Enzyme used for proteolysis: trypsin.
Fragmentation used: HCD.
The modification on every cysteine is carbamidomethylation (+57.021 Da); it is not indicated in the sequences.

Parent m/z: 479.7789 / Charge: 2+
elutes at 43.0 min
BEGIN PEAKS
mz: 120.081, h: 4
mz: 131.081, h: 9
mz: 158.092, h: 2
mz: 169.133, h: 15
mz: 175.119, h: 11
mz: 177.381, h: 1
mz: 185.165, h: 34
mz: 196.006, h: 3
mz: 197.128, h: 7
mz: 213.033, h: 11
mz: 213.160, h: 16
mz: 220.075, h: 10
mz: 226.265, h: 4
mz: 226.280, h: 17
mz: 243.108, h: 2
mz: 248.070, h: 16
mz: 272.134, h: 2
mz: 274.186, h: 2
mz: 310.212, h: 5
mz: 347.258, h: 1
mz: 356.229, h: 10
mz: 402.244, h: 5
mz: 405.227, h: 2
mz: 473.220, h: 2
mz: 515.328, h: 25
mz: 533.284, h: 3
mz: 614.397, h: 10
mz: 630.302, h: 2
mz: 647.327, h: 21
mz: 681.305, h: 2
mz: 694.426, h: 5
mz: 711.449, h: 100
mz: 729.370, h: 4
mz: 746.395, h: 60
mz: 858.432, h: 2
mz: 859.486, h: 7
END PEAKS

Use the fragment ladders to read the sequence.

The neutral mass of the precursor (m/z 479.7789, 2+) is 957.543 Da.

y series, C-terminal end first, starting from the mass of water plus a proton (19.018):
y1 175.119: +156.101 = R
y2 274.186: +99.067 = V
y3 405.227: +131.041 = M
y4 533.284: +128.057 = Q
y5 647.327: +114.043 = N
y6 746.395: +99.068 = V
y7 859.486: +113.091 = L/I
Gap between the last y ion and the whole peptide (MH+): 99.06 = V

VIVNQMVR is the matched peptide, and its calculated mass is 957.543 Da. The masses do not tell L from I, so that choice is not read from the ladders.

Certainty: high, 99%
Fragment matches:
y1-NH3: 158.092
y1: 175.119
a2: 185.165
b2: 213.160
y2: 274.186
y3: 405.227
internal-VNQM: 473.220
y4: 533.284
y5-NH3: 630.302
y5: 647.327
y6-NH3: 729.370
y6: 746.395
y7: 859.486